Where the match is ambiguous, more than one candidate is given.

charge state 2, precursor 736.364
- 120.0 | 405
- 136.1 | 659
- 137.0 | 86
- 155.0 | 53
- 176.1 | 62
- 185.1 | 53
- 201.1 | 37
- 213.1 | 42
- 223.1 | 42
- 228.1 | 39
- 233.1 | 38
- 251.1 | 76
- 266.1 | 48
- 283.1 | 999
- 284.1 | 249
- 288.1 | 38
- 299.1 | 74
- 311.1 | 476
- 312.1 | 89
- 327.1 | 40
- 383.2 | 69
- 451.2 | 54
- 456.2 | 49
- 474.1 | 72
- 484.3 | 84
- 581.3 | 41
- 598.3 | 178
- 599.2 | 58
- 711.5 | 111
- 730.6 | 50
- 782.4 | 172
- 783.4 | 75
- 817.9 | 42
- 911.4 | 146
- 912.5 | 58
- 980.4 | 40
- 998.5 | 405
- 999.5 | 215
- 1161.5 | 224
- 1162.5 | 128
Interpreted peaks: 283.1 [a2], 136.1 [Imm-Y], 311.1 [b2], 998.5 [y9], 284.1 [y2], 1161.5 [y10], 999.5 [y9 M+1], 598.3 [y5], 782.4 [y7], 911.4 [y8], 1162.5 [y10 M+1], 711.5 [y6], 484.3 [y4], 783.4 [y7 M+1], 474.1 [b3], 383.2 [y3], 599.2 [y5 M+1], 912.5 [y8 M+1], 155.0 [y1], 456.2 [b3-H2O], 266.1 [y2-H2O], 980.4 [y9-H2O]
Top candidate: FYYSEAINTVEK[+8.0142], 99%
Molecular formula: C62[13C]6H98N12[15N]2O22; Calculated monoisotopic mass: 1470.7122 Da; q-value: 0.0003; Protein match: Uncharacterized glycosyl hydrolase YBR056W (YBR056W, P38081); Protein positions: 248-259; Species: Saccharomyces cerevisiae; Residues the ladder does not order: F1-Y2

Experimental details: Species: Saccharomyces cerevisiae. The study asks whether the conserved aspartic protease Ddi1 helps repair DNA-protein crosslinks in budding yeast. Chromatin from yeast lacking WSS1 and DDI1, complemented with either wild-type DDI1 or the protease-dead ddi1-D220A and treated with hydroxyurea, was compared by SILAC proteomics. Sample details: material: chromatin fraction. The sample was digested using trypsin. Fragmentation by HCD; spectra measured on Orbitrap Fusion. Fragment masses are of low resolution, good to about 0.5 m/z.